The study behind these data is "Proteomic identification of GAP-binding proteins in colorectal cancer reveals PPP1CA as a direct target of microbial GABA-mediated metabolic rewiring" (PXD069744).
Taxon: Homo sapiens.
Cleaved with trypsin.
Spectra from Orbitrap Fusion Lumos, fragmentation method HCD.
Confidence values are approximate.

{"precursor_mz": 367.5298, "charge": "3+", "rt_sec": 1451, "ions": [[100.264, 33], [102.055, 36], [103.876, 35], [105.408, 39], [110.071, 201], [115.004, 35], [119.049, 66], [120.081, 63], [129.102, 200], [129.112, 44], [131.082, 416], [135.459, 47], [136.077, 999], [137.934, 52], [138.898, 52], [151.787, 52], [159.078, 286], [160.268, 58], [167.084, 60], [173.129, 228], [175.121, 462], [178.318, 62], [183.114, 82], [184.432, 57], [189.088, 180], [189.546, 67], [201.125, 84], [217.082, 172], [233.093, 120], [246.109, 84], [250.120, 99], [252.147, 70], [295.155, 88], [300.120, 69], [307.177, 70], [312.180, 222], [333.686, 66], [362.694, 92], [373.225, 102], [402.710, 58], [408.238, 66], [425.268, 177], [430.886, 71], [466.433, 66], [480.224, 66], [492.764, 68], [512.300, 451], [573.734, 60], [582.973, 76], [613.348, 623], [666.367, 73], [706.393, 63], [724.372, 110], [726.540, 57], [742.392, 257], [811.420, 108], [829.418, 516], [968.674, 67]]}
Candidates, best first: {"LSASETSLHR": "very strong, 99%"}
Molecular formula: C45H77N15O17
Theoretical neutral mass: 1099.5622 Da
Share of listed intensity explained: 59%
Bond coverage: 8 of 9
Source protein: Early endosome antigen 1 (EEA1, Q15075)
Species: Homo sapiens
Precursor neutral mass: 1099.568 Da
Stretches of unproven order: L1-S2
Assignments:
y1 175.121
y2 312.180
y3 425.268
y4 512.300
y5 613.348
y5 2+ 307.177
y6 742.392
y7 829.418
b2 201.125
y2-NH3 295.155
y3-NH3 408.238
y6-H2O 2+ 362.694
y7-H2O 811.420
b2-H2O 183.114
a2 173.129
SA-CO internal 131.082
SA internal 159.078
TS internal 189.088
SE internal 217.082
SAS internal 246.109
imm E 102.055
imm H 110.071